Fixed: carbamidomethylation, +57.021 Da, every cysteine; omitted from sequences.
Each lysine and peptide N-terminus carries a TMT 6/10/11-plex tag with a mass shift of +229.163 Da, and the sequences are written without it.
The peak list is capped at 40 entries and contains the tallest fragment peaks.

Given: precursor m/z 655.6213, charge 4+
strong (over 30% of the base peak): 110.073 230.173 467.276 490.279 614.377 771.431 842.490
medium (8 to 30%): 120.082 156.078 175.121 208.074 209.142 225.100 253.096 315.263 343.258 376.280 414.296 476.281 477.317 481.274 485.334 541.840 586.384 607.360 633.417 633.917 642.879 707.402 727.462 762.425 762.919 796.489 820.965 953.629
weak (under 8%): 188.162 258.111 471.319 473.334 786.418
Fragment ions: imm. H at 110.07, b7^2 at 490.28, b4 at 614.38, intact tag at 230.17, b6 at 842.49, y9^2 at 771.43, y7^2 at 642.88, y8^2 at 707.40, internal-N(+0.98)H-CO at 225.10, y4^2 at 477.32, b5 at 727.46, b3 at 485.33, y10^2 at 820.97, y1 at 376.28, b1 at 343.26, y9-NH3^2 at 762.92, y6^2 at 607.36, b7-H2O^2 at 481.27, y5^2 at 541.84, b2 at 414.30, a4 at 586.38, a1 at 315.26, internal-N(+0.98)H at 253.10, y9-H2O^2 at 762.43, y4 at 953.63, internal-QE at 258.11
Peptide: LAAELN(+0.98)HVQEAMEGYKK
Est. probability: 99%
Runners-up: none
Mods: deamidation on N6
Elemental formula: C108[13C]12H194N25[15N]3O34S
Matched intensity: 78%
Bond coverage: 14 of 16
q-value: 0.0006
Protein: Keratin, type II cuticular Hb5 (Krt85, Q9Z2T6)
Precursor neutral mass: 2618.456 Da

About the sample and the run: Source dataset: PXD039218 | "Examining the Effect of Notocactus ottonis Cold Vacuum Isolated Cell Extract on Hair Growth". Recorded for this sample: organism: Mus musculus; material: skin; treatment: vehicle (propylene glycol, ethanol, water); time: 1 week; fraction: 4. Protein cleavage by trypsin. Which instrument and fragmentation? Q Exactive and HCD.